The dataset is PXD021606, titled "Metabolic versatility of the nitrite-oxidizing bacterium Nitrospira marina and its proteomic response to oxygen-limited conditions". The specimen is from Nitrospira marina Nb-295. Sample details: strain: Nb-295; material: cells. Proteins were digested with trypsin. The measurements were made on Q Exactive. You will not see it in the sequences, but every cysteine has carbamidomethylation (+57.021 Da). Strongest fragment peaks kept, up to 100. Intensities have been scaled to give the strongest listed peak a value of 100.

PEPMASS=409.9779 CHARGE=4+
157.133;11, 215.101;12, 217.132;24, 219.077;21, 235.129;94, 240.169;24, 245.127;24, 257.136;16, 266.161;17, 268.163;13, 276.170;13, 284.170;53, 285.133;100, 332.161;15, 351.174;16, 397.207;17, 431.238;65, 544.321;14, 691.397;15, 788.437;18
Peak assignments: y2 +HK 284.170 | y3 +F 431.238 | y4 +I 544.321 | y5 +F 691.397 | y6 +P 788.437 | b2 +M(ox)A 219.077 | b3 +L 332.161 | y2-H2O 266.161 | b3-CH4SO 268.163 | b4-CH4SO 397.207
Match: M(ox)ALELFKPFIFHK, 0.99
Modifications: oxidation on M1
Monoisotopic mass: 1635.8847 Da
Error: -1.3 ppm
Backbone bonds with an ion: 7 of 12
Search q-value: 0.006